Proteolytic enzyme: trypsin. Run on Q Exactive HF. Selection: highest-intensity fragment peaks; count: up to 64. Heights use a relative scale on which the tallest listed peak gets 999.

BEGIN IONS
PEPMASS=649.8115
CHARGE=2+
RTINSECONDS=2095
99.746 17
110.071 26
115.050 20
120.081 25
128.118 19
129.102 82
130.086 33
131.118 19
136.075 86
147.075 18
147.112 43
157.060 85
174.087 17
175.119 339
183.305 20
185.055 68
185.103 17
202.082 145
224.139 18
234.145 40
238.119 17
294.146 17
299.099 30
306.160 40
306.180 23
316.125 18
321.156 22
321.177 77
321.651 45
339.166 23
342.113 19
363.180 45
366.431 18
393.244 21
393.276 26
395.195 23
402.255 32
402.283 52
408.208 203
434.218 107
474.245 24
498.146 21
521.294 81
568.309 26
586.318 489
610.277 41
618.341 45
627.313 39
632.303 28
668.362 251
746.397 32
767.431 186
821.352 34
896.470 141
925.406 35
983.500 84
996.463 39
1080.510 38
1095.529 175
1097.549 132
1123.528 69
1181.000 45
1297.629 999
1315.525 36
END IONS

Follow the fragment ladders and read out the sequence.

A neutral mass of 1297.608 Da follows from the precursor at m/z 649.8115 with charge 2+.

y-ion series, C-terminus onward, starting at 19.018 (water plus a proton):
y1 147.112: +128.094 = K
y2 234.145: +87.033 = S
y3 321.177: +87.032 = S
y4 408.208: +87.031 = S
y5 521.294: +113.086 = L/I
y6 668.362: +147.068 = F
y7 767.431: +99.069 = V
y8 896.470: +129.039 = E
y9 983.500: +87.030 = S
y10 1097.549: +114.049 = N
Final y -> MH+: 201.07 = maybe N + S; order not shown

The b-ion series, read from the N-terminus, with a start of 1.007 (one proton):
b2 202.082: +201.075 = maybe N + S; order not shown
b3 316.125: +114.043 = N

What the steps support is {201.075}NSEVFLSSSK; they leave the rest open. Mass does not tell L from I, so L stands for either.

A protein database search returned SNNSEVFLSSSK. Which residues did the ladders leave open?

201.075 = SN (calculated 201.075)
Its calculated mass is 1297.615 Da, and the precursor gives 1297.608.

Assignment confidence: high
Ion assignments:
y(1)	147.112
y(2)	234.145
y(3)	321.177
y(4)	408.208
y(5)	521.294
y(6)	668.362
y(7)	767.431
y(8)	896.470
y(9)	983.500
y(10)	1097.549
b(2)	202.082
b(3)	316.125
y(1)-H2O	129.102
y(1)-NH3	130.086
y(10)-NH3	1080.510
b(2)-NH3	185.055
b(3)-NH3	299.099
a(2)	174.087
imm. F	120.081